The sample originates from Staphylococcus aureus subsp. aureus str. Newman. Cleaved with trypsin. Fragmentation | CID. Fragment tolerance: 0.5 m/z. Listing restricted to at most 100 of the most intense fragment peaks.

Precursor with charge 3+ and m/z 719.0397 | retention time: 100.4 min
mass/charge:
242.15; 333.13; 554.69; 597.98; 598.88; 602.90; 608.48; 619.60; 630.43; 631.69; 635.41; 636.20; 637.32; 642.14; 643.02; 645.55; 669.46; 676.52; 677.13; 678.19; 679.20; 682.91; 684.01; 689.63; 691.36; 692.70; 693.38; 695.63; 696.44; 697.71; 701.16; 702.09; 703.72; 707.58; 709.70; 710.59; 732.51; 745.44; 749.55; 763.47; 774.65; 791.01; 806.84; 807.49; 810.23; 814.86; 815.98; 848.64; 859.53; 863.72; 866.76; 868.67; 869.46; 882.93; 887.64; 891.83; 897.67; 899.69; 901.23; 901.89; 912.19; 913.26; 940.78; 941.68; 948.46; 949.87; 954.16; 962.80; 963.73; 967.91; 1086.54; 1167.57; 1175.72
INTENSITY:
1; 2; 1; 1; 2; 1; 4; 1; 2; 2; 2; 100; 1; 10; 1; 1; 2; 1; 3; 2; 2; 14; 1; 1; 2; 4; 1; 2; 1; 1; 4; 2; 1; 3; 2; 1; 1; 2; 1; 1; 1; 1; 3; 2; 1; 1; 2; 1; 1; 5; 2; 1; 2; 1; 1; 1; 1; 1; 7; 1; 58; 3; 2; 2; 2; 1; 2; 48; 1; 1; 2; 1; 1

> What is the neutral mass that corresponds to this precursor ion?
2154.097 Da, from (m/z − 1.00728) × 3.

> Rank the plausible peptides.
AC(cam)TPIDIDQVEPVSDIVKR
P(correct): 0.99
Other possibilities: -

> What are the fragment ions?
636.20 = y17-H2O+++; 912.19 = y16++; 962.80 = y17++; 642.14 = y17+++; 863.72 = y15++; 608.48 = y16+++; 692.70 = y12++; 806.84 = y14++; 695.63 = y18+++; 635.41 = y11++

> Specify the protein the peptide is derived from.
Glutamate synthase, large subunit (gltB, A0A0H3KEH4), residues 831 to 849.

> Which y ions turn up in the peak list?
y11, y12, y14, y15, y16, y17 and y18.

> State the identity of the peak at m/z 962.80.
Peak at m/z 962.80, assigned y17++: the last 17 residues (TPIDIDQVEPVSDIVKR), charge 2+.